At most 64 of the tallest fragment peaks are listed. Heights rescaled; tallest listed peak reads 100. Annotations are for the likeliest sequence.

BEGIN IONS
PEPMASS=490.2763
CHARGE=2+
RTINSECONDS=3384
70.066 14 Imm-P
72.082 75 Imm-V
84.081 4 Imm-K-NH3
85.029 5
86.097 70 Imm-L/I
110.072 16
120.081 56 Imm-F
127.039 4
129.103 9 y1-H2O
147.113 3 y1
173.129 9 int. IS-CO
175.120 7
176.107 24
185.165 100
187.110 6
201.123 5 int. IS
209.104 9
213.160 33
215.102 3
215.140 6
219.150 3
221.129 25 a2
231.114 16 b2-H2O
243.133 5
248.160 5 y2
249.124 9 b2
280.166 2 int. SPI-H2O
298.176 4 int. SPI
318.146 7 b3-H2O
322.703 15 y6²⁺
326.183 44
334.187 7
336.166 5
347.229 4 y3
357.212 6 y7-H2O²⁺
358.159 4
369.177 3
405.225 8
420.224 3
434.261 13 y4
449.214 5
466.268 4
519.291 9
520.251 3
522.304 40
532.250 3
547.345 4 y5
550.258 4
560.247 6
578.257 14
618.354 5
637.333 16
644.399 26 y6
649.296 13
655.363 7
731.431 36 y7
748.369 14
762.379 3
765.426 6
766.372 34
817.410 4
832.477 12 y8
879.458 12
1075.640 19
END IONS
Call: FTSPISVTK
Match confidence: high, 99%
Modified residues: none
Mass error: -0.6 ppm
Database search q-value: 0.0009
Protein's organism: Homo sapiens

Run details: Sample: Homo sapiens. Experimental condition: extract: MHC class I immunoprecipitated peptides. Digestion: none; peptides measured without protease treatment. MS instrument: orbitrap.